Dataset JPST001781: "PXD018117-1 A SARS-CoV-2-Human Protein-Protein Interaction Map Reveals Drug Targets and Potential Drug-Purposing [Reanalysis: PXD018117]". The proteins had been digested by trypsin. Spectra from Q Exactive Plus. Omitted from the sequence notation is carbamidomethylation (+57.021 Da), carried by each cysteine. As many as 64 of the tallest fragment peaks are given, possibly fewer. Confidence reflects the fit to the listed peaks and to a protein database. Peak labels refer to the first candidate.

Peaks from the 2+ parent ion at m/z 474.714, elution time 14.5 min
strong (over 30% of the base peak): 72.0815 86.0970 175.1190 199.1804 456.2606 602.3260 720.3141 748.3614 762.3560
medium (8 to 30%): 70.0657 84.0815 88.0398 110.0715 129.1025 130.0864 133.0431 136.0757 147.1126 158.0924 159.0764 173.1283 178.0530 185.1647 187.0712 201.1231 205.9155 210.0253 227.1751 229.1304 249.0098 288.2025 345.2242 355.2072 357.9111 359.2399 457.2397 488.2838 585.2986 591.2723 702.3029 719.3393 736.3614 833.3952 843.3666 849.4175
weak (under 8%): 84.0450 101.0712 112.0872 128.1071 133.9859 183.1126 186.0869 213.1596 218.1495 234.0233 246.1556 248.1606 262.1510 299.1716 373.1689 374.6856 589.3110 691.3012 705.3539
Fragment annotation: 175.1190: y1, 288.2025: y2, 359.2399: y3, 488.2838: y4, 602.3260: y5, 762.3560: y6, 833.3952: y7, 187.0712: b2, 158.0924: y1-NH3, 585.2986: y5-NH3, 373.1689: y6-NH3++, 88.0398: a1, 159.0764: a2, 84.0450: immonium E-H2O, 86.0970: immonium L/I, 112.0872: immonium R-NH3, 133.0431: immonium C(cam)
Best candidate: DACNEALR [0.99]
Mods: only the fixed ones; Elemental formula: C36H61N13O15S; Monoisotopic mass: 947.4131 Da; Bonds covered: 7 of 7; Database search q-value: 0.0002; Residues the ladder does not order: none